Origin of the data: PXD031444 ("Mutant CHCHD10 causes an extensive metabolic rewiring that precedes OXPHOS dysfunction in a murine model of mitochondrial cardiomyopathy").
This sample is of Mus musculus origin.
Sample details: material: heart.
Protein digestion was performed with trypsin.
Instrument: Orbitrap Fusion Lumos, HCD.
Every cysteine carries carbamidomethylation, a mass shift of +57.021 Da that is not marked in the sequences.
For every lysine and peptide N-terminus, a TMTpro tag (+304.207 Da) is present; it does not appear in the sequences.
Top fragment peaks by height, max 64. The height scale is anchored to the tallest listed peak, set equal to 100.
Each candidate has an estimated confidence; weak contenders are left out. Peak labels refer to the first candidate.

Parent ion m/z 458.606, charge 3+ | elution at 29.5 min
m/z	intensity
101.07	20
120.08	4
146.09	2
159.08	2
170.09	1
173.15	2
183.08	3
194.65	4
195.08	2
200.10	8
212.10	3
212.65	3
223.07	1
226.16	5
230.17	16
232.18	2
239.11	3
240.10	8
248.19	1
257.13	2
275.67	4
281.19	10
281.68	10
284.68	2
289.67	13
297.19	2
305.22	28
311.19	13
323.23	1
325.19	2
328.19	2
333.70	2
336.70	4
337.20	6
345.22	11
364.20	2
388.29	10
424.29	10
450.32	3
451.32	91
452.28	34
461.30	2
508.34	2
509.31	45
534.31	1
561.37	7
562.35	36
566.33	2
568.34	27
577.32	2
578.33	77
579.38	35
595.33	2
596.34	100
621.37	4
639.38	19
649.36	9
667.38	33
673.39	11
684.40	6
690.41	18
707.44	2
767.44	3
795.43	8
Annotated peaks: 451.32 y1, 226.16 y1++, 579.38 y2, 707.44 y3, 452.28 b1, 509.31 b2, 596.34 b3, 667.38 b4, 795.43 b5, 561.37 y2-H2O, 562.35 y2-NH3, 281.68 y2-NH3++, 690.41 y3-NH3, 578.33 b3-H2O, 649.36 b4-H2O, 424.29 a1, 568.34 a3, 639.38 a4, 767.44 a5, 159.08 SA internal, 200.10 AQ internal, 257.13 QQ internal, 101.07 Q immonium, 120.08 F immonium, 305.22 intact tag
Potential peptides:
1. FGSAQQK | secure, 99%
Molecular formula: C49[13C]14H102N12[15N]4O17
Share of listed intensity explained: 79%
Bond coverage: 6 of 6
From protein: Short-chain specific acyl-CoA dehydrogenase, mitochondrial (Acads, Q07417)
Location: 130-136
Taxon: Mus musculus
Precursor neutral mass: 1372.796 Da
Residues whose order the peaks leave open: none